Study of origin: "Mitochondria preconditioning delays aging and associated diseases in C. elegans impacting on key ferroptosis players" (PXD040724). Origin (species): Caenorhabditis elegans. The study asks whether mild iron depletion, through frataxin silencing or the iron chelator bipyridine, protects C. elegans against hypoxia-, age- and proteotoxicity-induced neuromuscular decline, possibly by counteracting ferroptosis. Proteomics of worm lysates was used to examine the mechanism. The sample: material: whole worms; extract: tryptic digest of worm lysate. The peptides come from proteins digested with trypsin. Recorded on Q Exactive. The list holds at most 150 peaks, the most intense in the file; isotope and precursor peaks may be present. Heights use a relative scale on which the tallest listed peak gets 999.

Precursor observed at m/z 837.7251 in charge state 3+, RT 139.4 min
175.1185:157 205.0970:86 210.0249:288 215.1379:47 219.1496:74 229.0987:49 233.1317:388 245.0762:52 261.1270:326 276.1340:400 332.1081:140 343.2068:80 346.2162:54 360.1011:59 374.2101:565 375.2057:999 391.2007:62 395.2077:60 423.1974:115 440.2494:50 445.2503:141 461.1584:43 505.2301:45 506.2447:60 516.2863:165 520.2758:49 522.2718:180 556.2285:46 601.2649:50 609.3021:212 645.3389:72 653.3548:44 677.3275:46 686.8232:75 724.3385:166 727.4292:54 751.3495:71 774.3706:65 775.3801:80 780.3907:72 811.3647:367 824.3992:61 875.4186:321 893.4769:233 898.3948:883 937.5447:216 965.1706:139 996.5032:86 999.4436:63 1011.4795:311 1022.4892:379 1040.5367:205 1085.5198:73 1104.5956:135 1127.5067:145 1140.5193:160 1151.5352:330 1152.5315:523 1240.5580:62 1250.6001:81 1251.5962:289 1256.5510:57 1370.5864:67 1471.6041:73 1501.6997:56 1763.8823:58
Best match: M(ox)LIYKDIFTDDELSSDSFPMK
Confidence: 99%
Modified residues: oxidation on M1; Calculated monoisotopic mass: 2510.1597 Da; Error: -2.5 ppm; Share of listed intensity explained: 51%; Bonds covered: 14 of 20; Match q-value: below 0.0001; Measured neutral mass: 2510.153 Da; Order not fixed by the main ion series: M1-L2, Y4-D6, P19-K21
Peak assignments:
229.0987: internal PM
233.1317: a2+
245.0762: internal DE
261.1270: b2+
332.1081: internal TDD
346.2162: a3+
360.1011: internal DDE
374.2101: b3+
375.2057: y3+
506.2447: y9++
520.2758: internal IYKD
522.2718: y4+
609.3021: y5+
677.3275: b11-H2O++
724.3385: y6+
780.3907: b6+
811.3647: y7+
893.4769: b7+
898.3948: y8+
1011.4795: y9+
1040.5367: b8+
1140.5193: y10+
1370.5864: y12+
1471.6041: y13+